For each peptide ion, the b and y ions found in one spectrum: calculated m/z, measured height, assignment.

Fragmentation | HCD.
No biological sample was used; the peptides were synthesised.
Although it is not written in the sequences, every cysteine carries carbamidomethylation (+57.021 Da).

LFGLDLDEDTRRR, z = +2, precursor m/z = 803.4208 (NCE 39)
(175.119,100) "y1"
(261.160,20) "b2"
(318.181,39) "b3"
(331.220,5) "y2"
(416.723,19) "y6^2"
(530.778,12) "y8^2"
(546.292,6) "b5"
(588.369,4) "y4"
(716.365,7) "b12^2"
(903.446,3) "b8"
(1018.473,3) "b9"

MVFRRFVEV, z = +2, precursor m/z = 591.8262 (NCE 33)
(118.086,26) "y1"
(231.116,56) "b2"
(247.129,11) "y2"
(345.697,46) "b5^2"
(346.197,11) "y3"
(419.231,24) "b6^2"
(468.765,35) "b7^2"
(476.772,10) "y7^2"
(526.306,7) "y8^2"
(533.287,100) "b8^2"
(534.286,18) "b4"
(649.367,31) "y5"
(690.387,13) "b5"
(837.455,18) "b6"
(936.524,63) "b7"
(952.536,8) "y7"

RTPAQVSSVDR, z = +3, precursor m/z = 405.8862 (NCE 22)
(175.119,6) "y1"
(178.108,8) "b3^2"
(195.111,1) "y3^2"
(213.627,7) "b4^2"
(238.627,2) "y4^2"
(258.156,4) "b2"
(277.656,29) "b5^2"
(282.143,10) "y5^2"
(290.146,5) "y2"
(327.190,10) "b6^2"
(331.677,4) "y6^2"
(355.209,1) "b3"
(370.706,9) "b7^2"
(389.214,16) "y3"
(395.706,1) "y7^2"
(414.222,1) "b8^2"
(426.246,45) "b4"
(476.246,40) "y4"
(479.751,1) "y9^2"
(554.305,88) "b5"
(563.278,100) "y5"
(653.373,12) "b6"
(662.347,33) "y6"
(740.405,1) "b7"
(790.405,1) "y7"
(827.437,1) "b8"

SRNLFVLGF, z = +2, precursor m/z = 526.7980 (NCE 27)
(166.086,60) "y1"
(223.108,79) "y2"
(309.672,4) "b5^2"
(336.192,18) "y3"
(359.206,6) "b6^2"
(435.260,3) "y4"
(444.259,3) "b8^2"
(471.267,15) "b4"
(582.329,5) "y5"
(618.336,25) "b5"
(717.404,100) "b6"
(830.488,100) "b7"
(887.510,49) "b8"

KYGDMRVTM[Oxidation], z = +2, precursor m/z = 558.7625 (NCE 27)
(166.053,14) "y1"
(267.101,5) "y2"
(292.166,14) "b2"
(349.187,2) "b3"
(366.169,1) "y3"
(425.716,1) "b7^2"
(464.214,14) "b4"
(476.239,9) "b8^2"
(494.715,4) "y8^2"
(522.270,3) "y4"
(595.254,1) "b5"
(653.311,37) "y5"
(751.356,2) "b6"
(768.338,6) "y6"
(825.359,85) "y7"
(850.424,3) "b7"
(951.472,4) "b8"
(988.423,100) "y8"

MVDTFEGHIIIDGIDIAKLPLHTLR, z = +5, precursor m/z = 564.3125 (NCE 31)
(175.119,7) "y1"
(231.116,30) "b2"
(263.658,7) "y4^2"
(288.203,3) "y2"
(346.143,14) "b3"
(350.226,1) "y9^3"
(368.727,16) "y6^2"
(387.920,5) "y10^3"
(389.251,14) "y3"
(425.269,12) "y7^2"
(426.263,4) "y11^3"
(447.191,2) "b4"
(463.957,4) "y12^3"
(482.965,5) "y13^3"
(489.316,13) "y8^2"
(521.307,2) "y14^3"
(524.835,23) "y9^2"
(526.310,15) "y4"
(559.002,3) "y15^3"
(581.377,14) "y10^2"
(638.890,51) "y11^2"
(639.394,38) "y5"
(680.077,5) "y18^3"
(686.334,2) "b12^2"
(695.432,4) "y12^2"
(699.084,5) "y19^3"
(723.943,18) "y13^2"
(736.446,100) "y6"
(742.099,10) "y20^3"
(781.457,32) "y14^2"
(791.121,22) "y21^3"
(824.804,7) "y22^3"
(837.999,22) "y15^2"
(849.531,29) "y7"
(863.146,9) "y23^3"
(894.541,18) "y16^2"
(951.083,10) "y17^2"
(977.625,12) "y8"
(1030.466,2) "b9"
(1048.663,14) "y9"
(1143.550,2) "b10"
(1161.747,2) "y10"
(1276.774,3) "y11"

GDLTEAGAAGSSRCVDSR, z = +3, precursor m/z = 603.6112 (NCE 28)
(173.056,3) "b2"
(175.119,1) "y1"
(262.151,49) "y2"
(286.140,11) "b3"
(377.178,1) "y3"
(387.187,13) "b4"
(440.209,1) "y7^2"
(483.725,1) "y8^2"
(512.235,9) "y9^2"
(516.230,3) "b5"
(547.754,12) "y10^2"
(583.273,9) "y11^2"
(587.267,4) "b6"
(587.278,4) "b13^2"
(611.783,80) "y12^2"
(636.277,1) "y5"
(644.289,1) "b7"
(647.302,100) "y13^2"
(711.823,98) "y14^2"
(715.326,1) "b8"
(762.347,90) "y15^2"
(786.363,1) "b9"
(818.889,8) "y16^2"

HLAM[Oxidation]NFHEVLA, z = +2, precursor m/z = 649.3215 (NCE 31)
(203.139,4) "y2"
(251.150,24) "b2"
(434.200,33) "b7^2"
(498.721,100) "b8^2"
(548.256,40) "b9^2"
(583.266,3) "b5"
(730.334,12) "b6"
(1047.493,5) "y9"

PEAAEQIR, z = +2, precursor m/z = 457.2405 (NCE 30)
(175.119,9) "y1"
(227.103,44) "b2"
(288.203,2) "y2"
(298.140,14) "b3"
(369.177,3) "b4"
(416.262,8) "y3"
(498.219,1) "b5"
(545.304,12) "y4"
(616.341,26) "y5"
(626.278,1) "b6"
(687.378,100) "y6"
(816.421,61) "y7"

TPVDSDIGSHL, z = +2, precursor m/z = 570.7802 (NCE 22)
(132.102,13) "y1"
(199.108,23) "b2"
(269.161,11) "y2"
(298.176,19) "b3"
(413.203,20) "b4"
(413.214,20) "y4"
(471.730,11) "y9^2"
(505.233,47) "b10^2"
(520.256,100) "y10^2"
(526.298,16) "y5"
(615.262,16) "b6"
(728.357,28) "y7"
(843.384,60) "y8"
(942.453,48) "y9"
(1009.458,9) "b10"

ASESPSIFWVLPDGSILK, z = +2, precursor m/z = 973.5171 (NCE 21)
(147.113,6) "y1"
(159.076,4) "b2"
(260.197,5) "y2"
(288.119,3) "b3"
(373.281,3) "y3"
(375.151,18) "b4"
(460.313,1) "y4"
(472.204,4) "b5"
(517.334,7) "y5"
(559.236,5) "b6"
(632.361,2) "y6"
(672.320,39) "b7"
(729.414,100) "y7"
(786.445,60) "y14^2"
(819.388,26) "b8"
(829.961,19) "y15^2"
(842.498,76) "y8"
(894.483,4) "y16^2"
(937.999,1) "y17^2"
(941.567,38) "y9"
(1005.468,16) "b9"
(1104.536,26) "b10"
(1127.646,46) "y10"
(1217.620,27) "b11"
(1274.714,62) "y11"
(1387.798,5) "y12"
(1429.700,1) "b13"
(1474.830,3) "y13"
(1571.883,17) "y14"
(1658.915,2) "y15"
(1686.837,1) "b16"
(1799.921,1) "b17"

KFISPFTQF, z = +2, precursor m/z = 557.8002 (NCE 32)
(166.086,100) "y1"
(276.171,10) "b2"
(287.173,5) "b5^2"
(294.145,22) "y2"
(360.708,3) "b6^2"
(389.255,48) "b3"
(395.193,13) "y3"
(411.231,11) "b7^2"
(476.287,60) "b4"
(542.261,2) "y4"
(573.340,32) "b5"
(639.314,21) "y5"
(720.408,87) "b6"
(726.346,10) "y6"
(821.456,38) "b7"
(949.514,34) "b8"